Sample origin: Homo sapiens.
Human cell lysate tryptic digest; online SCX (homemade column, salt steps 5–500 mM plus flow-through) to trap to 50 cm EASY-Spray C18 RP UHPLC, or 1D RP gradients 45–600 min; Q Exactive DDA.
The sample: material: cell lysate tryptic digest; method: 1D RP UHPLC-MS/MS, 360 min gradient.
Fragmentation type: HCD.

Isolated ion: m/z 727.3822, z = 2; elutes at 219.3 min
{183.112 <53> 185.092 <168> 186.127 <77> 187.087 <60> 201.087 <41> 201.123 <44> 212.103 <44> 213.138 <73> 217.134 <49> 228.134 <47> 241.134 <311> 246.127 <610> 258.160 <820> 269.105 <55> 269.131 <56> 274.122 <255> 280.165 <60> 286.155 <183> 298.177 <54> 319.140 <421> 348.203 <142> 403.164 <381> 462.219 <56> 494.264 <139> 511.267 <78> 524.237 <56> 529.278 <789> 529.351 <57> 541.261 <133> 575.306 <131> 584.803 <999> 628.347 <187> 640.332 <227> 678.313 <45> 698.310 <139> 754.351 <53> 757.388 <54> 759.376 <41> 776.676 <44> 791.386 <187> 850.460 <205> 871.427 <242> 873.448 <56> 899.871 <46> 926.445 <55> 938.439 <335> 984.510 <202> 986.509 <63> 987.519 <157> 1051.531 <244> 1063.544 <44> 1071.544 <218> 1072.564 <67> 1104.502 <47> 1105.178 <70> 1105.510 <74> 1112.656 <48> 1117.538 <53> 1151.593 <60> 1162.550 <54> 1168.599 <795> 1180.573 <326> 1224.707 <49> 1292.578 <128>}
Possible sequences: {"WVPSLNEVPLHY": "high"}
PTMs: none
Calculated mass: 1452.7402 Da
Precursor mass error: +6.7 ppm
Cleavages seen: 8 of 11
From protein: Mini-chromosome maintenance complex-binding protein (MCMBP, Q9BTE3)
Interpreted peaks: y10++ (584.803), a2 (258.160), y10 (1168.599), y4 (529.278), y2 (319.140), y7 (871.427), int PSLNEV (640.332), y9 (1071.544), y8 (984.510), y5 (628.347), b2 (286.155), int PS (185.092), int PLH (348.203), int PSLNE (541.261), y4-H2O (511.267), int PSL-H2O (280.165), int PSL (298.177), y6 (757.388), int SL-H2O (183.112), int LN (228.134), int SL (201.123)